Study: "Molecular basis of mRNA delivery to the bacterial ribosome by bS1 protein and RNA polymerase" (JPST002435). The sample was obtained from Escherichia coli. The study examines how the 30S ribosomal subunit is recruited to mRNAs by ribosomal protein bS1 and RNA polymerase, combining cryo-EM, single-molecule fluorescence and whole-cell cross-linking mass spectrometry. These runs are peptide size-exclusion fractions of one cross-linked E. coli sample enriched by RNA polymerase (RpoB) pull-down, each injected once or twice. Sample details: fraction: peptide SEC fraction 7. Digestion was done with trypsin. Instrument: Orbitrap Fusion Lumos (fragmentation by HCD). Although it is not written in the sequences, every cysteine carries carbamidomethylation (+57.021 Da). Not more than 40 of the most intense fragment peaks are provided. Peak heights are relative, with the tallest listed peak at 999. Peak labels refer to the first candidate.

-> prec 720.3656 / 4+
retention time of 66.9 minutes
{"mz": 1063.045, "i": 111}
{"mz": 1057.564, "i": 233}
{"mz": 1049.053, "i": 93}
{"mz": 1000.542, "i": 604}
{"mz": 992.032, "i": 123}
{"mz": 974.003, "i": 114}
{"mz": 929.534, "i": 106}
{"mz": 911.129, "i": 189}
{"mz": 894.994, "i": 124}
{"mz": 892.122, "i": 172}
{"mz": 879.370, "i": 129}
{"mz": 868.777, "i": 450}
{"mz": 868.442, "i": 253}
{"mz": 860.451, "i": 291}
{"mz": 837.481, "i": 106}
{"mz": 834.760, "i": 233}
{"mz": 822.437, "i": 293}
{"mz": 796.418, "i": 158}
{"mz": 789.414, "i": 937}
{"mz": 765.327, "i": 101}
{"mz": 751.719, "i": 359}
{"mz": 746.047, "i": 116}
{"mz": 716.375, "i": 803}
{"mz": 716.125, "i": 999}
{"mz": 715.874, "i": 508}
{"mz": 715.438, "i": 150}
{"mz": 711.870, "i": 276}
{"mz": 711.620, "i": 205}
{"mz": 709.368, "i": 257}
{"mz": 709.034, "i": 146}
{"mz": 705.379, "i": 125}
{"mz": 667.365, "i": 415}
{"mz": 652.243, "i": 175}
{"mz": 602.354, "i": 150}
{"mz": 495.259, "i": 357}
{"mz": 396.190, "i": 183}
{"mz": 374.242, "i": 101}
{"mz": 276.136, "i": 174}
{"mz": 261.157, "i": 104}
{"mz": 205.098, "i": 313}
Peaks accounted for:
mz,ion
1000.54,y17(2+)
868.78,y22(3+) 13C
667.37,y17(3+)
205.10,b2
868.44,y22(3+)
834.76,y21(3+)
1057.56,y18(2+)
911.13,y24(3+)
652.24,b6
276.14,b3
892.12,y23(3+)
796.42,y20(3+)
602.35,y5
715.44,y6
879.37,b8
705.38,y18(3+)
894.99,y15(2+)
992.03,y17-NH3(2+)
837.48,y14(2+)
929.53,y8
261.16,y2
374.24,y3
765.33,b7
1049.05,y18-NH3(2+)
What it could be: {"FGATDCINPNDYDKPIKDVLLDINK": "99%"}
Chemical formula: C127H200N32O42S | Mass error: +4.0 ppm | Intensity explained: 45% | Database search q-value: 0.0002 | Source protein: S-(hydroxymethyl)glutathione dehydrogenase (frmA, Q8X5J4) | Residues: 230-254 | Species: Escherichia coli | Precursor neutral mass: 2877.433 Da | Residues whose order the peaks leave open: P9-N10, Y12-K17, D18-V19, L21-D22, N24-K25